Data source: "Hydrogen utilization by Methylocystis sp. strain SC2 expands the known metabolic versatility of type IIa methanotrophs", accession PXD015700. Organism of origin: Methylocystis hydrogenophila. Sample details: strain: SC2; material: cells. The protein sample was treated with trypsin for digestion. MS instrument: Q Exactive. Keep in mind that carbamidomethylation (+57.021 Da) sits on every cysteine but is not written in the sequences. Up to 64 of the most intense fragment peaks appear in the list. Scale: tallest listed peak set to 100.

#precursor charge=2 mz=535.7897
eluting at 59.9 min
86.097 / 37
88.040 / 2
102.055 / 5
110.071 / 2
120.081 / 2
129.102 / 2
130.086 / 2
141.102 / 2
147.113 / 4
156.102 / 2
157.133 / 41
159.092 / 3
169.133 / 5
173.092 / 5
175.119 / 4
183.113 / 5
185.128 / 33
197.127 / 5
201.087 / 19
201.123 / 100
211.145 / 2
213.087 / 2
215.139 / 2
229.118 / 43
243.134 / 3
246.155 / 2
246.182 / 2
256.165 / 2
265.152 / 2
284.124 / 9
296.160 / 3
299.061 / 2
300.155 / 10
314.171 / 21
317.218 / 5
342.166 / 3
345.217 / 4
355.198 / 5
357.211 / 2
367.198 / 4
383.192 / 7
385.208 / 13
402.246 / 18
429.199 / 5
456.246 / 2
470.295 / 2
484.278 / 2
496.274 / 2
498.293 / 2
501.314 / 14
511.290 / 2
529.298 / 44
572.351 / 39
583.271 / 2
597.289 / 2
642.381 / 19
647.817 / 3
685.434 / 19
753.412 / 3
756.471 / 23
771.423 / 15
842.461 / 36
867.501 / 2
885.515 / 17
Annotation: immonium L/I at 86.097, a1 at 88.040, immonium E at 102.055, y1-H2O at 129.102, y1-NH3 at 130.086, y1 at 147.113, internal-LA-CO at 157.133, internal-AE-CO at 173.092, internal-LA at 185.128, internal-AE at 201.087, a2 at 201.123, internal-IP at 211.145, internal-PD at 213.087, internal-EI-CO at 215.139, b2 at 229.118, internal-EI at 243.134, y2 at 246.182, y5^2 at 265.152, internal-PDA at 284.124, internal-LAE-H2O at 296.160, b3 at 300.155, internal-LAE at 314.171, y3 at 317.218, internal-PDAV at 383.192, b4 at 429.199, y5-H2O at 511.290, y5 at 529.298, y6 at 642.381, y7-H2O at 753.412, y7 at 771.423, y8 at 842.461
Proposed sequence: DLAEIPDAVK
How sure: confident, 99%
Molecular formula: C47H79N11O17
Monoisotopic mass: 1069.5655 Da
Backbone bonds with an ion: 7 of 9
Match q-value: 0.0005
Measured neutral mass: 1069.565 Da
Order not fixed by the main ion series: D1-L2, P6-D7